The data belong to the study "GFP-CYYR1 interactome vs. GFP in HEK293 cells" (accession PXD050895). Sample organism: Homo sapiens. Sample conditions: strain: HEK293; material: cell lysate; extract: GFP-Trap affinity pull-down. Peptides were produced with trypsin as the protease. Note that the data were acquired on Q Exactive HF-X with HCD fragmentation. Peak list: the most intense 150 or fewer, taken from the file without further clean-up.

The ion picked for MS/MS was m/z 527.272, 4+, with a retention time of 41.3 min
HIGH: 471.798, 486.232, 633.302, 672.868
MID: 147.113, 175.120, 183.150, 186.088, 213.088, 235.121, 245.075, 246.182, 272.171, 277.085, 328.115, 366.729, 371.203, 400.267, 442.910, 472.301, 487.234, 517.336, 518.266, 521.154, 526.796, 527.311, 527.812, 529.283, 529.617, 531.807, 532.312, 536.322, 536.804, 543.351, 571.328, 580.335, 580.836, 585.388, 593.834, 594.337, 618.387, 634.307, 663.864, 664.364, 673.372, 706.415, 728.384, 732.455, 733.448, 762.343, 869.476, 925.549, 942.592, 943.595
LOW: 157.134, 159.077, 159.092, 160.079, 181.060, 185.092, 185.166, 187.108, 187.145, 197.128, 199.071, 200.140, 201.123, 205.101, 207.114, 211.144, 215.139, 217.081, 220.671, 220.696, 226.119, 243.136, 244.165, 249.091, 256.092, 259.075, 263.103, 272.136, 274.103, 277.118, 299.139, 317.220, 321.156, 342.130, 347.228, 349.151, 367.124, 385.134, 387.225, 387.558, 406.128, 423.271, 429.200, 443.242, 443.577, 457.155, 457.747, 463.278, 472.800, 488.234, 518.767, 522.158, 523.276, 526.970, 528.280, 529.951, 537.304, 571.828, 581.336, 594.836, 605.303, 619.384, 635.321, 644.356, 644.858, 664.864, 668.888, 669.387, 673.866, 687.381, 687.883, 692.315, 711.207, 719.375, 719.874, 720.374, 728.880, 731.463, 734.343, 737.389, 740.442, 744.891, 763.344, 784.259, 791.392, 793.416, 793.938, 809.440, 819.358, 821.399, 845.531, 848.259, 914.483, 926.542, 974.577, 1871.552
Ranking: {"RDVDFEGTDEPIFGKKPR": "99%"}
Chemical formula: C93H144N26O30
Theoretical neutral mass: 2105.0542 Da
Explained intensity: 47%
Bond coverage: 15 of 17
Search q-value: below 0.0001
Observed mass: 2105.059 Da
Annotated peaks:
- y1, 175.120
- y2, 272.171
- y3, 400.267
- y5, 585.388
- y6, 732.455
- y6 2+, 366.729
- y7, 845.531
- y7 2+, 423.271
- y8, 942.592
- y8 2+, 471.798
- y9 2+, 536.322
- y10 2+, 593.834
- y11 2+, 644.356
- y12 2+, 672.868
- y13 2+, 737.389
- b2, 272.136
- b3, 371.203
- b4, 486.232
- b5, 633.302
- b6, 762.343
- b7, 819.358
- y12-H2O 2+, 663.864
- y13-H2O 2+, 728.384
- a5, 605.303
- a6, 734.343
- GT internal, 159.077
- PI-CO internal, 183.150
- TD-H2O internal, 199.071
- PI internal, 211.144
- TD internal, 217.081
- DE internal, 245.075
- GTD-H2O internal, 256.092
- DF internal, 263.103
- GTD internal, 274.103
- FE internal, 277.118
- DEP internal, 342.130
- y8 2+ isotope, 472.301
- y8 2+ 2nd isotope, 472.800
- b4 isotope, 487.234
- b4 2nd isotope, 488.234
- y10 2+ isotope, 594.337
- y10 2+ 2nd isotope, 594.836
- b5 isotope, 634.307
- y11 2+ isotope, 644.858
- y12-H2O 2+ isotope, 664.364
- y12-H2O 2+ 2nd isotope, 664.864
- y12 2+ isotope, 673.372
- y13-H2O 2+ isotope, 728.880
- b6 isotope, 763.344
- y8 isotope, 943.595
Another precursor seems to contribute: M(+15.99)EEDPDDVPHGHITSLAVK (4+, m/z 527.25): y1 147.113, y2 246.182, b2 277.085, y3 317.220, b3 406.128, y5 517.336, b4 521.154, y6 618.387, y7 731.463, b7 848.259, y9 925.549